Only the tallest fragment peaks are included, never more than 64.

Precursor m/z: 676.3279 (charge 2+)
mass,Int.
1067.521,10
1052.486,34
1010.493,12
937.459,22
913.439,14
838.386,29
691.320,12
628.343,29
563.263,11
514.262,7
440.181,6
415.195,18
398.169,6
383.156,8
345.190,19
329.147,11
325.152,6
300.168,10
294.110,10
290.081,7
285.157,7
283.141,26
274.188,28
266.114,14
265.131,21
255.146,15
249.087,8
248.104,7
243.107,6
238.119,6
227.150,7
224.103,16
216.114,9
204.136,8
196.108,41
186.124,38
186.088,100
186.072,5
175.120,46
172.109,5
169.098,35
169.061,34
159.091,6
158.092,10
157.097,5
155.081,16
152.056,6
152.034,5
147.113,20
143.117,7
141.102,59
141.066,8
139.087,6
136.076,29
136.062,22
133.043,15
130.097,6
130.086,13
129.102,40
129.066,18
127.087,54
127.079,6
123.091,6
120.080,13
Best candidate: (cam)-NKDVFQC(cam)EVR (60%); else NK(cam)DVFQC(cam)EVR (10%)
Precursor neutral mass: 1350.641 Da
Ion assignments for the leading candidate: y1 at 175.120, y2 at 274.188, y4 at 563.263, y5 at 691.320, y6 at 838.386, y7 at 937.459, y8 at 1052.486, b2 at 300.168, b3 at 415.195, b4 at 514.262, y1-NH3 at 158.092, b2-NH3 at 283.141, b3-NH3 at 398.169, immonium F at 120.080, immonium C(cam) at 133.043

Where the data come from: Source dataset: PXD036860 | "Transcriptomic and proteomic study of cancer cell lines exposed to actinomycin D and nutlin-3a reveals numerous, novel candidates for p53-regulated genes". The sample under study is from Homo sapiens. Experimental condition: strain: A549; time: 48 h; medium: DMEM + 10% FBS 24 h, then serum-free DMEM 24 h. The digest was prepared with trypsin. Mass spectrometer Q Exactive, fragmentation HCD.